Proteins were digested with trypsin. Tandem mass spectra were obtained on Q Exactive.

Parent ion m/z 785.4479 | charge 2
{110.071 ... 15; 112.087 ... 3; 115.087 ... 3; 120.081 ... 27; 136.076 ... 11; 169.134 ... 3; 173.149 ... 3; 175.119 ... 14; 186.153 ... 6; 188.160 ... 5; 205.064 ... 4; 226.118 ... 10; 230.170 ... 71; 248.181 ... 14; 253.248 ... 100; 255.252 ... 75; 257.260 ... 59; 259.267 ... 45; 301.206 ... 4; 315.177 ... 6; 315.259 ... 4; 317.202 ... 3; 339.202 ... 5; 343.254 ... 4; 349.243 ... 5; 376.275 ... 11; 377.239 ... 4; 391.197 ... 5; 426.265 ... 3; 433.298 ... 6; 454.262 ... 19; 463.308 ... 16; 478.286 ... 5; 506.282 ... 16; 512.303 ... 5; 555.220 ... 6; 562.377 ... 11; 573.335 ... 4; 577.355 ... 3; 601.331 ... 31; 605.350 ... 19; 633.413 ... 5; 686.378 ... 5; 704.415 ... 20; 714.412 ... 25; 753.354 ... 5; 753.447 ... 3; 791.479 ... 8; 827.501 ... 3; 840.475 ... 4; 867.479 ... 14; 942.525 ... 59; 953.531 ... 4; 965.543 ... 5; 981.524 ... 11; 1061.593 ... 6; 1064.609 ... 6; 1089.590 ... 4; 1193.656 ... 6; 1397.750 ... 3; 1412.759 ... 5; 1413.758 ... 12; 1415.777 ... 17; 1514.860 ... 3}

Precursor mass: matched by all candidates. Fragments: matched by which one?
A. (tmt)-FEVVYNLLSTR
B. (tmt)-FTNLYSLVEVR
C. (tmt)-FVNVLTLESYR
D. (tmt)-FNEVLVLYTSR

A - (tmt)-FEVVYNLLSTR.

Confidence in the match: secure, 99%
Fragment matches: {"112.087": "immonium R-NH3", "120.081": "immonium F", "136.076": "immonium Y", "175.119": "y_1", "230.170": "tag ion", "349.243": "a_1", "377.239": "b_1", "478.286": "a_2", "506.282": "b_2", "577.355": "a_3", "605.350": "b_3", "686.378": "y_6-NH3", "704.415": "b_4", "867.479": "b_5", "953.531": "a_6", "965.543": "y_8", "981.524": "b_6", "1064.609": "y_9", "1193.656": "y_10"}